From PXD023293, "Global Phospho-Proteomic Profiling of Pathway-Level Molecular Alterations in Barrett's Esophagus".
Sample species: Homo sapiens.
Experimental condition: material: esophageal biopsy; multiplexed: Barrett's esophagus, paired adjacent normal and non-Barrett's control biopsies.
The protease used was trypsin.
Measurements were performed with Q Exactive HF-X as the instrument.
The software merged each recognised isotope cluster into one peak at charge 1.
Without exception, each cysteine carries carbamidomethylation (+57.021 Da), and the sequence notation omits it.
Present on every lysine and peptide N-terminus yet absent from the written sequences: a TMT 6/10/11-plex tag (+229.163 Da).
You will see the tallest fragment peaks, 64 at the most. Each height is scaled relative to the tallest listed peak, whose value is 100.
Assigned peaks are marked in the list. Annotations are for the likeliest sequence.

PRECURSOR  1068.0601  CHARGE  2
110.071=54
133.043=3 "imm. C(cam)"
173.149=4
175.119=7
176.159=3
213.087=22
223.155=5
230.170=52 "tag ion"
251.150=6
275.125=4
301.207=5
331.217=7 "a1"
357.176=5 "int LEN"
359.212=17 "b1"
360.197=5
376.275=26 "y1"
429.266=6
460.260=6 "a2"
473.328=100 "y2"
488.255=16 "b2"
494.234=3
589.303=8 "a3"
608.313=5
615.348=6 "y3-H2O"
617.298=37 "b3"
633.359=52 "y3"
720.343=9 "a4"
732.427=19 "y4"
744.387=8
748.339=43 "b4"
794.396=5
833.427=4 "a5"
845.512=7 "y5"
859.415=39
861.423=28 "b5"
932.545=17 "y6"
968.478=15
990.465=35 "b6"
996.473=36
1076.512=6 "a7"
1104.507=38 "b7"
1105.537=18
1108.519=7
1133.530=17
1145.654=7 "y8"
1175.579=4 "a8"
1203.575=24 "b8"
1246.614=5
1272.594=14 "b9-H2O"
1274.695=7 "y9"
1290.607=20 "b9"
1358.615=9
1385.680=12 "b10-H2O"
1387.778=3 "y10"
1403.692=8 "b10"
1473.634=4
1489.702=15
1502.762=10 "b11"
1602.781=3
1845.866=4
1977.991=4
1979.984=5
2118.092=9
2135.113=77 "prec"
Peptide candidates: {"EEEMLENVSLVCPK": "99%"}
Modifications: only the fixed ones
Theoretical neutral mass: 2134.1056 Da
Matched intensity: 69%
Bond coverage: 13 of 13
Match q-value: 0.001
Precursor neutral mass: 2134.106 Da
Order not shown by the fragments: none